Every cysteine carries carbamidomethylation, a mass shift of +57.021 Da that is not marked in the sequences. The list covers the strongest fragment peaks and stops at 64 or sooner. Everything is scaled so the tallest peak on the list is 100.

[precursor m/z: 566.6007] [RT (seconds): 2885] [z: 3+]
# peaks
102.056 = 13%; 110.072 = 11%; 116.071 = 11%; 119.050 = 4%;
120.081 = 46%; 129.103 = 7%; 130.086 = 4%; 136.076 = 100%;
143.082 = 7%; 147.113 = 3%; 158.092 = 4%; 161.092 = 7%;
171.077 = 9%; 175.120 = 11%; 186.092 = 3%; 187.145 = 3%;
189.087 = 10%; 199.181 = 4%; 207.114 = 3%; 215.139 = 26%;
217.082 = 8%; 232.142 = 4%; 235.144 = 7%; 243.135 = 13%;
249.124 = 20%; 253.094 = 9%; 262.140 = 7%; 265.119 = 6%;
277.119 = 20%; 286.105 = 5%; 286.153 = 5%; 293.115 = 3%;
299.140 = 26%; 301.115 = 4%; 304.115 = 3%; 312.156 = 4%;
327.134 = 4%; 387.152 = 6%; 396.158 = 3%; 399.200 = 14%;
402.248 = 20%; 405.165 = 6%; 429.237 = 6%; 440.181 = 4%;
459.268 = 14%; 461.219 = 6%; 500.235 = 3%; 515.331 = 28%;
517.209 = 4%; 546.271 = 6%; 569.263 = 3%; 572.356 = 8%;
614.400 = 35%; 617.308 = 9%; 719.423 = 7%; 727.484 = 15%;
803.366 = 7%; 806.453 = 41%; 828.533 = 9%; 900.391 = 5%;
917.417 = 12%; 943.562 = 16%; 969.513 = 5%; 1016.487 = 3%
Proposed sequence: LEFEYVNGEAFHDK
Reliability: high, 99%
Calculated mass: 1696.7733 Da
Intensity explained: 41%
Bonds covered: 9 of 13
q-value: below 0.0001
Protein match: Multiple sugar transport system substrate-binding protein (HMPREF9195_01391, A0AA87NRL8)
Order not shown by the fragments: L1-E2, F3-Y5, G8-E9
Peak labels: 102.06 -> imm E, 110.07 -> imm H, 120.08 -> imm F, 129.10 -> y1-H2O, 130.09 -> y1-NH3, 136.08 -> imm Y, 147.11 -> y1, 215.14 -> a2, 243.14 -> b2, 262.14 -> y2, 301.12 -> internal NGE, 399.20 -> y3, 440.18 -> internal FEY, 500.24 -> y9-NH3 2+, 546.27 -> y4, 617.31 -> y5, 803.37 -> y7, 900.39 -> y8-NH3, 917.42 -> y8, 1016.49 -> y9
Probably co-isolated: STDTLVIGIGR [z=2] - 175.12 -> y1, 189.09 -> b2, 232.14 -> y2, 304.12 -> b3, 402.25 -> y4, 405.17 -> b4, 515.33 -> y5, 614.40 -> y6, 727.48 -> y7, 828.53 -> y8, 943.56 -> y9

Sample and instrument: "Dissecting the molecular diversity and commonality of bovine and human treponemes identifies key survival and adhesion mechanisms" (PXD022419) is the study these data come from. Conditions of this sample: material: cell pellet. Cleaved with trypsin. Mass spectrometer used: Q Exactive.